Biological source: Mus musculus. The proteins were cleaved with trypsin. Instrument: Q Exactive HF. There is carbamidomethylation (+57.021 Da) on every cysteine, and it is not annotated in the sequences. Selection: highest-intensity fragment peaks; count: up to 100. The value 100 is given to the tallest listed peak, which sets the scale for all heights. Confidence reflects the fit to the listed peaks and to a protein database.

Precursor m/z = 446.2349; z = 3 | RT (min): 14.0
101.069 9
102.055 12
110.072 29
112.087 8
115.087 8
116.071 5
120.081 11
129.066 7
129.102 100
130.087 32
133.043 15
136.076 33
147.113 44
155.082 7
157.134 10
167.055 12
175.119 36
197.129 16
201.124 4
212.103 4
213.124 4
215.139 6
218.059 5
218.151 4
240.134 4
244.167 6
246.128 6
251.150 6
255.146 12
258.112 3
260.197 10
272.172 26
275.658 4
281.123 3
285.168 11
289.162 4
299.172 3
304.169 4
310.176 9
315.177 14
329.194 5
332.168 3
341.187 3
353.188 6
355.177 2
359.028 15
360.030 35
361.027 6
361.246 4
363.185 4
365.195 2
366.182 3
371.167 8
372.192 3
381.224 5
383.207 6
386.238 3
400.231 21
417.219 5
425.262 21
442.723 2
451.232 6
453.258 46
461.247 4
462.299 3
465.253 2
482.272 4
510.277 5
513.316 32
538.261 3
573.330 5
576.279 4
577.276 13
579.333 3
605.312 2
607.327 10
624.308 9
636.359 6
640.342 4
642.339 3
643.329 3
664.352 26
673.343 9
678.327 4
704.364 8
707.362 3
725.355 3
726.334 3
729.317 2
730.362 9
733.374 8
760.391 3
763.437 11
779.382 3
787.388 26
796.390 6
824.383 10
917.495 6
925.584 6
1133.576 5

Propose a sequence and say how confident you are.
GARPAPGGCIQPR (very strong)

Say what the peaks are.
175.119 → y(1)
272.172 → y(2)
400.231 → y(3)
513.316 → y(4)
673.343 → y(5)
730.362 → y(6)
787.388 → y(7)
442.723 → y(8)^2
640.342 → y(12)^2
129.066 → b(2)
285.168 → b(3)
453.258 → b(5)
275.658 → b(6)^2
607.327 → b(7)
304.169 → b(7)^2
664.352 → b(8)
824.383 → b(9)
255.146 → y(2)-NH3
383.207 → y(3)-NH3
365.195 → b(4)-NH3
101.069 → a(2)
425.262 → a(5)
579.333 → a(7)
636.359 → a(8)
796.390 → a(9)
212.103 → int. PGG
112.087 → imm(R-NH3)
133.043 → imm(C(cam))

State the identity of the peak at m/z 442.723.
That peak, m/z 442.723, is y(8)^2: the last 8 residues (PGGCIQPR), charge 2+.

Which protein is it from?
Calcium/calmodulin-dependent protein kinase kinase 2 (Camkk2, Q8C078), residues 215 to 227.

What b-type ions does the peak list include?
b2, b3, b5, b6, b7, b8 and b9.

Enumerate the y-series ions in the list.
y1, y2, y3, y4, y5, y6, y7, y8 and y12.